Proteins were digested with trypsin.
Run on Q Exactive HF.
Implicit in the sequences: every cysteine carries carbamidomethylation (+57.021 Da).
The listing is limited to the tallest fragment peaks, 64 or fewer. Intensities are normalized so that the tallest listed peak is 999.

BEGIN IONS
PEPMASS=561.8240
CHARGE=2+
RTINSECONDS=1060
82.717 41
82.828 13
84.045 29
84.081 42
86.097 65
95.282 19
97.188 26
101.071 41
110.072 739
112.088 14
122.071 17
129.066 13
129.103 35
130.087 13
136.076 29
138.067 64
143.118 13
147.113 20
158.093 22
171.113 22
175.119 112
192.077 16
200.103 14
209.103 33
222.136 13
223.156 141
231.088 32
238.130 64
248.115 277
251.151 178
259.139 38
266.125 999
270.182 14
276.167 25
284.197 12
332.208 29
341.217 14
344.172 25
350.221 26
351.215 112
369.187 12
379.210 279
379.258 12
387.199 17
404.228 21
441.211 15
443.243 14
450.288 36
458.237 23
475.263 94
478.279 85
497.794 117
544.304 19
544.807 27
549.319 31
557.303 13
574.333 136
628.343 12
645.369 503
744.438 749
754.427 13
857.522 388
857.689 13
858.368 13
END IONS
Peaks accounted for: 110.072: Imm-H, 645.369: y5, 251.151: b2, 223.156: a2, 574.333: b5-17, 175.119: y1, 478.279: b4, 86.097: Imm-L/I, 101.071: Imm-Q, 259.139: y2-17, 84.045: Imm-Q-17, 276.167: y2, 158.093: y1-17, 404.228: y3, 387.199: y3-17, 341.217: internal-LNI, 112.088: Imm-R-17, 628.343: y5-17
Sequences that fit:
- HLNILQQTR (0.45)